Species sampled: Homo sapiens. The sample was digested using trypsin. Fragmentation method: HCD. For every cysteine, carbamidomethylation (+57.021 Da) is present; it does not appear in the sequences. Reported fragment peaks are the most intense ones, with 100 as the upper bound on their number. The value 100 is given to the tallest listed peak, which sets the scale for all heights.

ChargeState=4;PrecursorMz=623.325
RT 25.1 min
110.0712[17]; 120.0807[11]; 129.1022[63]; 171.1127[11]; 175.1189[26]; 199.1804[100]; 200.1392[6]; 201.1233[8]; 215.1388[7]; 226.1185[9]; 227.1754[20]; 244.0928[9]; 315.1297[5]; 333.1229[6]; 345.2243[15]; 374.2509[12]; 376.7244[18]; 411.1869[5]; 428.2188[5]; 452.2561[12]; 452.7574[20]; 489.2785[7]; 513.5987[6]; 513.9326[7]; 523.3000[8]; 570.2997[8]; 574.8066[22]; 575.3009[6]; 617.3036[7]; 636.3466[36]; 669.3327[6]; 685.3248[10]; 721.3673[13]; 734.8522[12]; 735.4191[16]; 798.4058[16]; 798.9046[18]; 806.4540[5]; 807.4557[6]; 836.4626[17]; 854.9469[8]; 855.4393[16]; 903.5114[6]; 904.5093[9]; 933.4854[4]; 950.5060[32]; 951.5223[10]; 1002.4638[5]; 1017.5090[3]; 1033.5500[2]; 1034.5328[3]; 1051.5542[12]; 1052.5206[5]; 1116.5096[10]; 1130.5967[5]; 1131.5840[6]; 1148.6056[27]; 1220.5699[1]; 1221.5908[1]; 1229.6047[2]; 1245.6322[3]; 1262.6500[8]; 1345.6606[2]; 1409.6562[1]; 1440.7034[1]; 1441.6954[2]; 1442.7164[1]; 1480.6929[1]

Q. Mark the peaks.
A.
| m/z | ion |
|---|---|
| 175.12 | y1 +R |
| 374.25 | y3 +AK |
| 489.28 | y4 +D |
| 636.35 | y5 +F |
| 735.42 | y6 +V |
| 836.46 | y7 +T |
| 950.51 | y8 +N |
| 1051.55 | y9 +T |
| 1148.61 | y10 +P |
| 574.81 | y10^2 |
| 1262.65 | y11 +N |
| 227.18 | b2 +LI |
| 933.49 | y8-NH3 |
| 1033.55 | y9-H2O |
| 1034.53 | y9-NH3 |
| 1130.60 | y10-H2O |
| 1131.58 | y10-NH3 |
| 1245.63 | y11-NH3 |
| 199.18 | a2 |
| 171.11 | IG internal |
| 200.14 | AK internal |
| 201.12 | TV internal |
| 244.09 | GDA internal |
| 315.13 | GDAA internal |
| 333.12 | AM(ox)N internal |
| 120.08 | imm. F |

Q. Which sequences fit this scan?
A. {"LIGDAAKNQVAM(ox)NPTNTVFDAKR": "99%"}